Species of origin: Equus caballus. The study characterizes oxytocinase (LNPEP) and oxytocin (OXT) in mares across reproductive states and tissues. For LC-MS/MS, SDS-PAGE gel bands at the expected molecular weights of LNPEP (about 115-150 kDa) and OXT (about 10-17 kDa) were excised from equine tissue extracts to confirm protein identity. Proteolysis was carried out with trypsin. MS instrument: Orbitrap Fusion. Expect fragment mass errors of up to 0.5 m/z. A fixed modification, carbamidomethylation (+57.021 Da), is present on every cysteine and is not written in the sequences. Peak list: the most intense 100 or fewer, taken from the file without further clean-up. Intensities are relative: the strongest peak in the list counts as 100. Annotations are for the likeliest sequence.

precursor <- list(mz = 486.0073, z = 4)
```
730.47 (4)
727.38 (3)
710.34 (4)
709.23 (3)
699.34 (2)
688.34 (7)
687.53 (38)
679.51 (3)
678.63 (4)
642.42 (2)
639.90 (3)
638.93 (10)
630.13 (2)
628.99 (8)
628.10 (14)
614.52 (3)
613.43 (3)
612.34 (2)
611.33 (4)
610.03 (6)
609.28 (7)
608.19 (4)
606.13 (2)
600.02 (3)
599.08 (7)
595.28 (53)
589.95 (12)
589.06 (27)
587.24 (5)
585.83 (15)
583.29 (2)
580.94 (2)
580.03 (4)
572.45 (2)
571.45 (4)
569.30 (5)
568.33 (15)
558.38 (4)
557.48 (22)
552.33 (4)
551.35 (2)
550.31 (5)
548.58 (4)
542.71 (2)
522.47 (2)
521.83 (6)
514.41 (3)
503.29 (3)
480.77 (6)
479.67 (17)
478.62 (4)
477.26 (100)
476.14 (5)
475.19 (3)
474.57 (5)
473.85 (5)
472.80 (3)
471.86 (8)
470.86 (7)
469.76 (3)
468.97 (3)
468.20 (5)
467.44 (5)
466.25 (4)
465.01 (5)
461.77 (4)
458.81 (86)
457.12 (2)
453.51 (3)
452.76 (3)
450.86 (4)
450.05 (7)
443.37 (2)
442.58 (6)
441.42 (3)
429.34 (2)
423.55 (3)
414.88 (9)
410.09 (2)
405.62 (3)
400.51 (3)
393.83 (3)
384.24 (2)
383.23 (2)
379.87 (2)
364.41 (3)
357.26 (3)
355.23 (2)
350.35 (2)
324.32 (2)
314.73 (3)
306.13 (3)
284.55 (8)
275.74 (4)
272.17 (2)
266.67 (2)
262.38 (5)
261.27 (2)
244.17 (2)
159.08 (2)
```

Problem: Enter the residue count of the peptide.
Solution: Number of residues: 19.

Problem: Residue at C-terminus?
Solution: Lysine (K)

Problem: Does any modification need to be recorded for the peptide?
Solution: No reportable modification.

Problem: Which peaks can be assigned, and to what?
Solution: 628.10 y(6), 727.38 y(7) +V, 638.93 y(12)(2+), 687.53 y(13)(2+) +P, 458.81 y(13)(3+), 595.28 y(17)(3+), 159.08 b(2) +GT, 384.24 b(4) +KP, 568.33 b(6) +PS, 414.88 b(8)(2+) or y(8)(2+), 557.48 y(11)(2+) or b(11)(2+), 569.30 b(6) M+1, 628.99 y(6) M+1

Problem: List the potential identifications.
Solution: GTKPPSPYATLTVGDATHK - secure

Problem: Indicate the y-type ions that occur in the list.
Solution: y6, y7, y12, y13 and y17.